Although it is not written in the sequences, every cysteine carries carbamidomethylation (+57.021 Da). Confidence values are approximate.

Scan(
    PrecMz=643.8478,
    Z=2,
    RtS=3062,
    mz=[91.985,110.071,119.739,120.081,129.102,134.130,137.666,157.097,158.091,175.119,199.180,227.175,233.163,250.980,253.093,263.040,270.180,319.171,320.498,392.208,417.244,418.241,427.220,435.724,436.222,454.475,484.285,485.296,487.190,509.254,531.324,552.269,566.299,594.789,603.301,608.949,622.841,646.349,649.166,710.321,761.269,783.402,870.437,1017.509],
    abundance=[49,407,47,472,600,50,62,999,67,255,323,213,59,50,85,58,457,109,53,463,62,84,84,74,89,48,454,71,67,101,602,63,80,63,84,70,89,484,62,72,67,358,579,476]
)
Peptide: (+43.01)-LLFSHDLVSGR (confidence 99%)
Molecular formula: C57H91N17O17 | Theoretical neutral mass: 1285.6779 Da | Precursor error: +2.5 ppm | Intensity explained: 74% | Protein: (E3-independent) E2 ubiquitin-conjugating enzyme (UBE2O, Q9C0C9) | Taxon: Homo sapiens
Peaks accounted for:
157.097: b1
531.324: y5
129.102: a1
870.437: y8
646.349: y6
1017.509: y9
120.081: imm F
392.208: y7²⁺
270.180: b2
110.071: imm H
783.402: y7
175.119: y1
319.171: y3
509.254: y9²⁺
253.093: internal HD
418.241: y4
435.724: y8²⁺
158.091: y1-NH3
487.190: internal FSHD
417.244: b3

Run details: Sample source (organism): Homo sapiens. Peptides were generated by digestion with trypsin. MS/MS fragmentation: HCD.